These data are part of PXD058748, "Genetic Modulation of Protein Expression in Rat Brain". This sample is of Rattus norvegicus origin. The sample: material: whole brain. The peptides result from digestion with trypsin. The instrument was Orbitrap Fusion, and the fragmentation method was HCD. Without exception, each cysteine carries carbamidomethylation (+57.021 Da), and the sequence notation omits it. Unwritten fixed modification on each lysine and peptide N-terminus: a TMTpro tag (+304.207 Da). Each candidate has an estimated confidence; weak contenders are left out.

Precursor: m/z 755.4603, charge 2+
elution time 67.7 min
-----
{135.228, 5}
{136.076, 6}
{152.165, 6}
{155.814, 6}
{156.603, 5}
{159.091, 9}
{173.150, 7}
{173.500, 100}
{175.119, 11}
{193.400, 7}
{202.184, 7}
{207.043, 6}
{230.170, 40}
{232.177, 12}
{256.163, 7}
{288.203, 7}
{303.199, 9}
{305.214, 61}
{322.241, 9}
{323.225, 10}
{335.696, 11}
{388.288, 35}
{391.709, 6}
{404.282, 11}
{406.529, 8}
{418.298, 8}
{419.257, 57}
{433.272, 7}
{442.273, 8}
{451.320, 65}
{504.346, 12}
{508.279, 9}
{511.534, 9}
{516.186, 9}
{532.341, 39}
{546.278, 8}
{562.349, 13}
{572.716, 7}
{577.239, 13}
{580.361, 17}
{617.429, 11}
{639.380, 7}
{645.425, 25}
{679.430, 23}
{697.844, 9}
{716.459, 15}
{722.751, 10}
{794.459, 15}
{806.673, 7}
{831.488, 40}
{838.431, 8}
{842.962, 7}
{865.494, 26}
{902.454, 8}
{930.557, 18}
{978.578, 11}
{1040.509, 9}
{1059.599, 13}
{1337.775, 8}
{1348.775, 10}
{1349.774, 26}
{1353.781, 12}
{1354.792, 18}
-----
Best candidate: NLIADVEK
Confidence in the match: 99%
Elemental formula: C55[13C]14H118N12[15N]4O20 | Theoretical neutral mass: 1508.9059 Da | Precursor error: +0.1 ppm | Explained intensity: 45% | Observed mass: 1508.906 Da | Order taken from the database: none
Annotation: whole tag 305.214, b1 419.257, y1 451.320, a2 504.346, b2 532.341, y2-H2O 562.349, y2 580.361, a3 617.429, b3 645.425, y3 679.430, b4 716.459, y4 794.459, b5 831.488, y5 865.494, b6 930.557, y6 978.578, b7 1059.599